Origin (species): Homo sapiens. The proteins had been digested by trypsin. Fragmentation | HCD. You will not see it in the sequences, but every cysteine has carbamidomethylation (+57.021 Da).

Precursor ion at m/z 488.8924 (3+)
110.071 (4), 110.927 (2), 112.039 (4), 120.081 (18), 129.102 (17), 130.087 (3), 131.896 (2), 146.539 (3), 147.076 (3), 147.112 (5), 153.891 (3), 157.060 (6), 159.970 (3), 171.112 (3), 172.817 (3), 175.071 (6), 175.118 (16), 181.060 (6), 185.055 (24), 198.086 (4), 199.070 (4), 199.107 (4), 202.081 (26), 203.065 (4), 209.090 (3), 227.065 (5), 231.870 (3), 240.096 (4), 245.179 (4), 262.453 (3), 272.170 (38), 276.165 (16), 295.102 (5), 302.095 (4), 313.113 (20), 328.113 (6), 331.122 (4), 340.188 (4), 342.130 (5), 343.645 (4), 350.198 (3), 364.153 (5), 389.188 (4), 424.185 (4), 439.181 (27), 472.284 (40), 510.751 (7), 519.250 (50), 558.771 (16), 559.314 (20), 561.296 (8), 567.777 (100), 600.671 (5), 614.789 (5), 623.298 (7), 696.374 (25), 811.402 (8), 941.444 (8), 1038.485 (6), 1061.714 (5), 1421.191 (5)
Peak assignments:
567.777 y10 2+
519.250 y9 2+
472.284 y4
439.181 internal PPED
696.374 y6
185.055 b2-H2O
313.113 b3-H2O
559.314 y5
558.771 y10-H2O 2+
175.118 y1
811.402 y7
623.298 y11-NH3 2+
175.071 a2
342.130 internal PED
331.122 b3
110.071 imm(H)
203.065 b2
Sequences that fit:
- N[Deamidated]SQPPEDHSPISR 70%
- NSQ[Deamidated]PPEDHSPISR 25%
Positional isomers that this scan does not fully resolve.
Source protein: BTB/POZ domain-containing protein KCTD9 (KCTD9, Q7L273)
Position in protein: 190-202
Measured neutral mass: 1463.655 Da